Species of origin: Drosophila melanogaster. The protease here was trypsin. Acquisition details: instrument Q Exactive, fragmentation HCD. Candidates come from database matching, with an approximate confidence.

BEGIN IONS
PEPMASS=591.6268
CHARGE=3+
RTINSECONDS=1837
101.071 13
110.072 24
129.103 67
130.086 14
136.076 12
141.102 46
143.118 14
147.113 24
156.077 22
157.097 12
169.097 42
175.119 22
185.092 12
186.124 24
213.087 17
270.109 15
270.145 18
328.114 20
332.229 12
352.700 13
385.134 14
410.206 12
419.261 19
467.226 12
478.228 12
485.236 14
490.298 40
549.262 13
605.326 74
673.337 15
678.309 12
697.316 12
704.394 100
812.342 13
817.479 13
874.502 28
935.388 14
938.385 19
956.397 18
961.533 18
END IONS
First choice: PATSAGPDDSGIVDASGKK (0.99)
Modifications: none | Elemental formula: C73H121N21O30 | Monoisotopic mass: 1771.8588 Da | Explained intensity: 81% | Backbone bonds with an ion: 14 of 18 | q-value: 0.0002 | Protein's organism: Drosophila melanogaster
Peak assignments: 147.113: y1, 332.229: y3, 419.261: y4, 490.298: y5, 605.326: y6, 704.394: y7, 352.700: y7^2, 817.479: y8, 874.502: y9, 961.533: y10, 673.337: y14^2, 169.097: b2, 270.145: b3, 485.236: b6, 697.316: b8, 812.342: b9, 956.397: b11, 129.103: y1-H2O, 130.086: y1-NH3, 410.206: b5-H2O, 467.226: b6-H2O, 938.385: b11-H2O, 141.102: a2, 185.092: internal-PD-CO, 186.124: internal-GK, 213.087: internal-PD, 270.109: internal-GPD, 328.114: internal-PDD, 385.134: internal-GPDD